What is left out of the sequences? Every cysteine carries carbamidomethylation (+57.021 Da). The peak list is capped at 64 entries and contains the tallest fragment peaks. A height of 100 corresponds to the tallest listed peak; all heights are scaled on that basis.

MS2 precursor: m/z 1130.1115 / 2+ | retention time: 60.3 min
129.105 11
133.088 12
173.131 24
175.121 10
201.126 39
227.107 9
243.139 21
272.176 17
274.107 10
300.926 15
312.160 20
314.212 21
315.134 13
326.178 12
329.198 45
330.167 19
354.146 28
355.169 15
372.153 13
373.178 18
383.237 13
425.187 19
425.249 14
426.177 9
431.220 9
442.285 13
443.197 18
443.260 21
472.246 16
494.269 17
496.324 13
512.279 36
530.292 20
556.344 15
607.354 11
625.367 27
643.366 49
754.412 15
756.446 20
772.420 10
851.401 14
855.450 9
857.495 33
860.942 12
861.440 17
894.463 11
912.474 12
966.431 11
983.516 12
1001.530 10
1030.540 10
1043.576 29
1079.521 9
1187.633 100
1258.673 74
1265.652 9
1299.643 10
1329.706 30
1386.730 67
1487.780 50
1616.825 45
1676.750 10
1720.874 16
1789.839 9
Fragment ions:
| m/z | ion |
|---|---|
| 175.121 | y1 |
| 272.176 | y2 |
| 329.198 | y3 |
| 442.285 | y4 |
| 756.446 | y7 |
| 857.495 | y8 |
| 1043.576 | y9 |
| 1187.633 | y11 |
| 1258.673 | y12 |
| 1329.706 | y13 |
| 1386.730 | y14 |
| 1487.780 | y15 |
| 201.126 | b2 |
| 314.212 | b3 |
| 443.260 | b4 |
| 530.292 | b5 |
| 772.420 | b7 |
| 1001.530 | b10 |
| 1616.825 | b16 |
| 425.249 | b4-H2O |
| 512.279 | b5-H2O |
| 625.367 | b6-H2O |
| 754.412 | b7-H2O |
| 855.450 | b8-H2O |
| 912.474 | b9-H2O |
| 983.516 | b10-H2O |
| 173.131 | a2 |
| 243.139 | internal LE |
| 431.220 | internal SIET |
ID: TVLESIETGAAGSWTLSNLGPR
Estimated confidence: 90%
Calculated monoisotopic mass: 2258.1543 Da
Error: +24.0 ppm
Intensity explained: 62%
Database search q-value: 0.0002
Protein: Beta-hydroxyacid dehydrogenase (Acts on 3-hydroxypropionate with NADP) (ohaC, A0A1D2LZN7)
Position in protein: 201-222
Protein's organism: Brochothrix thermosphacta
Measured neutral mass: 2258.208 Da
Stretches of unproven order: T1-V2, I6-E7, G12-S13, S17-N18

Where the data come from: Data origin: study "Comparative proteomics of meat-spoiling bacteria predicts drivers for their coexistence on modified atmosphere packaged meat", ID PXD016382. Sample conditions: material: bacterial cells; medium: meat simulation medium; time: exponential growth phase. The protease used was trypsin. The fragmentation method was HCD, and the measurements were made on Q Exactive HF-X.